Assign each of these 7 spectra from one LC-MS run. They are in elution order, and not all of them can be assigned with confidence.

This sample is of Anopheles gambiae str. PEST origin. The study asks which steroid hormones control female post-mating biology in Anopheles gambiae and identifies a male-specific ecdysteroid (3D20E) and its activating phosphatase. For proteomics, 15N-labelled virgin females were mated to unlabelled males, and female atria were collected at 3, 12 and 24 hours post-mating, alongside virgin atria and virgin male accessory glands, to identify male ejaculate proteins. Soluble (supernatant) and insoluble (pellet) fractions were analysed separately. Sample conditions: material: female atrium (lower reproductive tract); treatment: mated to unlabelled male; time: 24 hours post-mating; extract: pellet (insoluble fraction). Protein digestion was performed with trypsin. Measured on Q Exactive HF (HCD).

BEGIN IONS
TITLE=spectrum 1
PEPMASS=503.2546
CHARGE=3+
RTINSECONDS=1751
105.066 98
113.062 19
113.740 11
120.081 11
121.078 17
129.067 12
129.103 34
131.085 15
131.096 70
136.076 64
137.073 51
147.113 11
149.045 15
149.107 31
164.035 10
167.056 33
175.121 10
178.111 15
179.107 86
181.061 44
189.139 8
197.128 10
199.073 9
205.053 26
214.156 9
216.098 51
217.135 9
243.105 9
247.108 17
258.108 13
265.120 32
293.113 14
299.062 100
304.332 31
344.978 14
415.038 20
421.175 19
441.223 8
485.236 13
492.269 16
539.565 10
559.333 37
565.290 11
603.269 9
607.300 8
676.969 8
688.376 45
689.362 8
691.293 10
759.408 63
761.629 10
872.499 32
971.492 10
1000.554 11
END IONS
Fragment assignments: y1-H2O 129.103 | imm(Y) 136.076 | y1 147.113 | b2-NH3 199.073 | b2 216.098 | int QYE 421.175 | y8-NH3++ 492.269 | y4 559.333 | y5 688.376 | y6 759.408 | y7 872.499 | y8 1000.554
First choice: SQYEQLAEQNR(me)K
Certainty: 85%
Alternative assignments: something else - 15%
Precursor error: -0.5 ppm | Share of listed intensity explained: 29% | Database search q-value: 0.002 | Protein match: Keratin, type I cytoskeletal 10 (KRT10, P13645) | Species: Homo sapiens | Measured neutral mass: 1506.742 Da

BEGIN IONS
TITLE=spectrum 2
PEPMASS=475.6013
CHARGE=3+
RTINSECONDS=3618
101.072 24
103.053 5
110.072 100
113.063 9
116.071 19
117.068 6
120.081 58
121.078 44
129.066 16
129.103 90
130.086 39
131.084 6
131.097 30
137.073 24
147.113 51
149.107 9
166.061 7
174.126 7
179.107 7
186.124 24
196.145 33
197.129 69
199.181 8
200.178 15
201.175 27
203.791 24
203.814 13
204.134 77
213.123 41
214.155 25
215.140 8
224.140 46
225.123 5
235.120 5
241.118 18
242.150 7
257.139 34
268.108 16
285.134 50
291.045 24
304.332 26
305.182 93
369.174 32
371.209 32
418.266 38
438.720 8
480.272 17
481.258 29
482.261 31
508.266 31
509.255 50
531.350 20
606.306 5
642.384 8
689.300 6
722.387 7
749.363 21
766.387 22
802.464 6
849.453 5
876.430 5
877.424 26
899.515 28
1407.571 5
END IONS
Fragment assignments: a1 101.072 | imm(H) 110.072 | imm(F) 120.081 | y1-H2O 129.103 | y1-NH3 130.086 | y1 147.113 | y2-H2O 186.124 | int IT-H2O 197.129 | y2 204.134 | int PE(me)-CO 213.123 | a2 214.155 | int IT 215.140 | b2-H2O 224.140 | b2-NH3 225.123 | int HP 235.120 | int PE(me) 241.118 | b2 242.150 | int FH-CO 257.139 | int FH 285.134 | y3 305.182 | int PE(me)Q 369.174 | b3-H2O 371.209 | y4 418.266 | b7-H2O++ 438.720 | int PE(me)QL 482.261 | b4-H2O 508.266 | b4-NH3 509.255 | y5 531.350 | b5-NH3 606.306 | y6-NH3 642.384 | b6-NH3 749.363 | b6 766.387 | y7 802.464 | b7-H2O 876.430 | b7-NH3 877.424 | y8 899.515
First choice: QLFHPE(me)QLITGK
Certainty: 90%
Alternative assignments: none in contention
Precursor error: -0.2 ppm | Share of listed intensity explained: 73% | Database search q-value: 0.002 | Measured neutral mass: 1423.782 Da

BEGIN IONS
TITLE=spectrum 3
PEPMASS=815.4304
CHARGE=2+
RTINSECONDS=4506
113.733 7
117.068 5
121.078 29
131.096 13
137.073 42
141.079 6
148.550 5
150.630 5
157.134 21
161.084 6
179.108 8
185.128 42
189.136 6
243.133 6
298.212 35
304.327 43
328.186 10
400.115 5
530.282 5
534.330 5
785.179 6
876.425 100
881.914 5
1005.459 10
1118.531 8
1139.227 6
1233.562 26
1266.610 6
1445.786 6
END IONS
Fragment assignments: a2 157.134 | b2 185.128 | y1 189.136 | int LE 243.133 | b3 298.212 | int LVD 328.186 | y8 876.425 | y9 1005.459 | y10 1118.531 | y11 1233.562
First choice: AILVDLEPGTMDSVR(me)
Certainty: 50%
Alternative assignments: AILVDLEPGTMD(me)SVR - 35%
Too few site-determining ions to place the modification firmly.
Measured neutral mass: 1628.846 Da

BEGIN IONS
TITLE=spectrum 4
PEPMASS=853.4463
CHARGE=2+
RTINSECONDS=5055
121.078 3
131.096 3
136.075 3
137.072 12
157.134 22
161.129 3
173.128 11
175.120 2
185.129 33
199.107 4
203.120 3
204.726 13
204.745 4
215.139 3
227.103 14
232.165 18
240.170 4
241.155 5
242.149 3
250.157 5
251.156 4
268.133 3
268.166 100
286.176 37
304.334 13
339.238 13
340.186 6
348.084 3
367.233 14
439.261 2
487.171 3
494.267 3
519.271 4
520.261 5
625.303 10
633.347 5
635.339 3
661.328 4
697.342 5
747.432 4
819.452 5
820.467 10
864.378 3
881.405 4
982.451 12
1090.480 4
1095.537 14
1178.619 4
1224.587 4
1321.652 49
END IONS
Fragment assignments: no ion series assigned
First choice: no reliable match
Measured neutral mass: 1704.878 Da

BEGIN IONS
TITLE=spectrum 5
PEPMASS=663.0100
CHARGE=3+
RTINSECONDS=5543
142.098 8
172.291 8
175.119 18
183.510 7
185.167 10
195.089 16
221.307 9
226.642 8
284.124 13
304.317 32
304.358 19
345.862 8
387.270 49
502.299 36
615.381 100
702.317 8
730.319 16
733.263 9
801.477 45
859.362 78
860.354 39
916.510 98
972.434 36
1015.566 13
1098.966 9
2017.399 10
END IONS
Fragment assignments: y1 175.119 | b2 195.089 | y3 387.270 | y4 502.299 | y5 615.381 | a7 702.317 | b7 730.319 | y7 801.477 | b8 859.362 | y8 916.510 | b9 972.434 | y9 1015.566
First choice: GHYTE(me)GAELVDSVLDIVR
Certainty: 80%
Alternative assignments: something else - 20%
Measured neutral mass: 1986.008 Da

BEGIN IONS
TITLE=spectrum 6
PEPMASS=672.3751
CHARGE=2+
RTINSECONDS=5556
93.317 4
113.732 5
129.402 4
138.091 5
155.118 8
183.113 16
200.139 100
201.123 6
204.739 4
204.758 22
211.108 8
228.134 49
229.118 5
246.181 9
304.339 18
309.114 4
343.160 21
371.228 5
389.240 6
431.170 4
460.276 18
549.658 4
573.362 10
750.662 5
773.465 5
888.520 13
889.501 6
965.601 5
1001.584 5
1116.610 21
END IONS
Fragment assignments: int SI-H2O 183.113 | a2 200.139 | int SI 201.123 | b2-NH3 211.108 | b2 228.134 | int LD 229.118 | y2 246.181 | b3 343.160 | y3-H2O 371.228 | y3 389.240 | y4 460.276 | y5 573.362 | y7 773.465 | y8 888.520 | y9 1001.584 | y10 1116.610
First choice: NLDLDSIIAE(me)VK
Certainty: 90%
Alternative assignments: none in contention
Precursor error: +0.9 ppm | Share of listed intensity explained: 76% | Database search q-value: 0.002 | Measured neutral mass: 1342.736 Da

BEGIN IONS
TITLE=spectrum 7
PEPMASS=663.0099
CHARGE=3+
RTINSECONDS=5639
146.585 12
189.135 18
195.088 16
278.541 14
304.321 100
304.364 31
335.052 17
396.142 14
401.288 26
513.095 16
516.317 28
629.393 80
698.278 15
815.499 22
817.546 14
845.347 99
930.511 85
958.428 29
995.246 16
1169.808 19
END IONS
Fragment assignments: y1 189.135 | b2 195.088 | y3 401.288 | y4 516.317 | y5 629.393 | y7 815.499 | b8 845.347 | b9 958.428
First choice: GHYTEGAELVDSVLDIVR(me)
Certainty: 90%
Alternative assignments: none in contention
Precursor error: +1.0 ppm | Share of listed intensity explained: 47% | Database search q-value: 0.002 | Measured neutral mass: 1986.008 Da